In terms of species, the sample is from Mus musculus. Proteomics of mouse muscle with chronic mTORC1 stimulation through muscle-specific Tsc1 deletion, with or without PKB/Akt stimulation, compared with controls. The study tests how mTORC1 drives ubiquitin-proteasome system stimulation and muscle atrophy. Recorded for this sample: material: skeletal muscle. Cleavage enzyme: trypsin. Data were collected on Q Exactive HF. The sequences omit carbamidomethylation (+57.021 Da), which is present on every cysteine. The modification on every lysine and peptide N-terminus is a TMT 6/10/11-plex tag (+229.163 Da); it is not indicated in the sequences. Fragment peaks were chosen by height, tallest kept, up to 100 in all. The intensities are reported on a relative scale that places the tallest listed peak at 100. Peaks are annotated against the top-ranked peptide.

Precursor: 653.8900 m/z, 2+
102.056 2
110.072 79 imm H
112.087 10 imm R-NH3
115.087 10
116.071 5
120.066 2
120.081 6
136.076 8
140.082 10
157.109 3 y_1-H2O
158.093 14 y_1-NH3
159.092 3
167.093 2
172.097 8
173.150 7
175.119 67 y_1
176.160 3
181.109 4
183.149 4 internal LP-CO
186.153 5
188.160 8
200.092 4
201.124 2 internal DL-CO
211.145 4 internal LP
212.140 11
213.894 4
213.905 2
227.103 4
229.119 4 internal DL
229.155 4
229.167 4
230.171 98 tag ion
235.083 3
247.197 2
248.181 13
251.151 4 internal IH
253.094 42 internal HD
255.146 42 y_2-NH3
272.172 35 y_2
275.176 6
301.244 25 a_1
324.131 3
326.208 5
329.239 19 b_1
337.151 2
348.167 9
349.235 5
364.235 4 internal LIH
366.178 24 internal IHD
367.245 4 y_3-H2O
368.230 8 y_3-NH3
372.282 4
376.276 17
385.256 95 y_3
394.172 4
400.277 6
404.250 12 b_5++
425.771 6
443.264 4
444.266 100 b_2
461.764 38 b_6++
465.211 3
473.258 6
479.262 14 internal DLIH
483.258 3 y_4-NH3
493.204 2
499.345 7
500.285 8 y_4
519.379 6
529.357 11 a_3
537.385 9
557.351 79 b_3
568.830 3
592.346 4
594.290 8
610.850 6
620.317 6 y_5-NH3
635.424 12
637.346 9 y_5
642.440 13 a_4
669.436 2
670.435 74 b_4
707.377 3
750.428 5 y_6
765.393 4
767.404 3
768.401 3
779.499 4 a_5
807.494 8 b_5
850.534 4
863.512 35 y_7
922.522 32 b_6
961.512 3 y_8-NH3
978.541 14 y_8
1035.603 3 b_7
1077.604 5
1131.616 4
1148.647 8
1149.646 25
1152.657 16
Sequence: VDLIHDLPR
Conf.: confident, 99%
Modified residues: only the fixed ones
Molecular formula: C56[13C]4H100N15[15N]O16
Monoisotopic mass: 1305.7608 Da
Precursor error: +3.6 ppm
Source protein: Titin (Ttn, A2ASS6)
Protein positions: 19744-19752